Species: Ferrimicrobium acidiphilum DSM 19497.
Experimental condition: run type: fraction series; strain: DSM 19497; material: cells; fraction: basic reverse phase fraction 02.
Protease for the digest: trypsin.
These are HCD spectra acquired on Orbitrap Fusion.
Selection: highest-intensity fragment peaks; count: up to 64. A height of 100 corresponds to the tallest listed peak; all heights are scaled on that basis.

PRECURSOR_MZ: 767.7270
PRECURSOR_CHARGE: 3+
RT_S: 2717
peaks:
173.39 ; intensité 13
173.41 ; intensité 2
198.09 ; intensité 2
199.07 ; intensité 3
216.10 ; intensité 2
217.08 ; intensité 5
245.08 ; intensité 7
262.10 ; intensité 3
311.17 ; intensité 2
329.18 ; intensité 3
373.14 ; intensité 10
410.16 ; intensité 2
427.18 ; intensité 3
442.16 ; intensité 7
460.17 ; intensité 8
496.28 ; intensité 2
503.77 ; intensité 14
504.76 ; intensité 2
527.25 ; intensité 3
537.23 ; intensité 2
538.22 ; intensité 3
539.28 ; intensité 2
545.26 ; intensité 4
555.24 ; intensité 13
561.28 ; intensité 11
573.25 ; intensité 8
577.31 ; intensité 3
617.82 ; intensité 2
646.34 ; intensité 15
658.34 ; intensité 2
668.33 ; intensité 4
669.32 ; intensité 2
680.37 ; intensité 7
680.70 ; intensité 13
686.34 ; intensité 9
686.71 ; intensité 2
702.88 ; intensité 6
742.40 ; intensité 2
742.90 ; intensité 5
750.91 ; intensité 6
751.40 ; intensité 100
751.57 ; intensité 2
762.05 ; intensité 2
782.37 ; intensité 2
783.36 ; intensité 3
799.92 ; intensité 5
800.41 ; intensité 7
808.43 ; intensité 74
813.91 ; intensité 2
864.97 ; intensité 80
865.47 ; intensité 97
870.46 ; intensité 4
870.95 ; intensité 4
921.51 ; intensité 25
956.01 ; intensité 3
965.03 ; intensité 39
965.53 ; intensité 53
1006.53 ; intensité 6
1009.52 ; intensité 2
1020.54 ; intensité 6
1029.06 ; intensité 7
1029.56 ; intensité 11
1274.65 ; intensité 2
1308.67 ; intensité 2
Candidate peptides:
1. N(+0.98)EQSLLNPIGIN(+0.98)C(+57.02)IRPFGTR 98%
Mods: deamidation on N1, deamidation on N12 and carbamidomethylation on C13; Elemental formula: C99H161N29O32S; Monoisotopic mass: 2300.1583 Da; Error: +0.4 ppm; Cleavages seen: 12 of 19; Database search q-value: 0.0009; Species: Ferrimicrobium acidiphilum
Fragment ions: 198.09 [internal QS-H2O], 216.10 [internal QS], 217.08 [a2], 245.08 [b2], 329.18 [internal QSL], 373.14 [b3], 442.16 [b4-H2O], 460.17 [b4], 496.28 [internal PIGIN(+0.98)], 503.77 [y8 2+], 545.26 [a5], 555.24 [b5-H2O], 561.28 [y9 2+], 573.25 [b5], 577.31 [y5], 617.82 [y10 2+], 646.34 [y11 2+], 658.34 [a6], 668.33 [b6-H2O], 669.32 [b6-NH3], 686.34 [b6], 702.88 [y12 2+], 742.40 [y13-H2O 2+], 742.90 [y13-NH3 2+], 751.40 [y13 2+], 762.05 [parent-NH3 3+], 782.37 [b7-H2O], 783.36 [b7-NH3], 799.92 [y14-NH3 2+], 808.43 [y14 2+], 864.97 [y15 2+], 865.47 [y15 2+ 13C], 921.51 [y16 2+], 956.01 [y17-H2O 2+], 965.03 [y17 2+], 965.53 [y17 2+ 13C], 1006.53 [y8], 1020.54 [y18-NH3 2+], 1029.06 [y18 2+], 1029.56 [y18 2+ 13C]